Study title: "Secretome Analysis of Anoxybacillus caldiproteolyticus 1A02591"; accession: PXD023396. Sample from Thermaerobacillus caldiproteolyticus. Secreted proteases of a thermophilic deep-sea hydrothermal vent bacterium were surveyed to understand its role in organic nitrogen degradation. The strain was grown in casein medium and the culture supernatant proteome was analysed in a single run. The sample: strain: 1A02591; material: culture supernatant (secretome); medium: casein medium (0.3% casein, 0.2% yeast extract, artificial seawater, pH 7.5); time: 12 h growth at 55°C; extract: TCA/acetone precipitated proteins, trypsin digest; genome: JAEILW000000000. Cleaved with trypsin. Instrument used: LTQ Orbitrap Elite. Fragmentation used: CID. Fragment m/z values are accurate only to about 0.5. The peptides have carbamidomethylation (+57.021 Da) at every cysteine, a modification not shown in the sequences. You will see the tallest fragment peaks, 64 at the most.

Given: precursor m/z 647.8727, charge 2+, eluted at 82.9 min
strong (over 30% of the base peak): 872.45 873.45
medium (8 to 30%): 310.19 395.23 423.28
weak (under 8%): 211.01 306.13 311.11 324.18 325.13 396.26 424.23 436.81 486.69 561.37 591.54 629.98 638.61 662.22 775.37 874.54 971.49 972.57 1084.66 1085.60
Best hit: LPLVPLTEQER
How sure: secure, 99%
Mods: none; Elemental formula: C58H99N15O18; Monoisotopic mass: 1293.7293 Da; Mass error: +1.2 ppm; Intensity explained: 88%; Taxon: Thermaerobacillus caldiproteolyticus; Residues whose order the peaks leave open: T7-R11
Ion assignments: b2+ 211.01, b3-H2O+ 306.13, b3+ 324.18, a4+ 395.23, b4+ 423.28, b4+ 13C 424.23, y7++ 436.81, y10++ 591.54, y5+ 662.22, y6+ 775.37, y7+ 872.45, y7+ 13C 873.45, y8+ 971.49, y8+ 13C 972.57, y9+ 1084.66, y9+ 13C 1085.60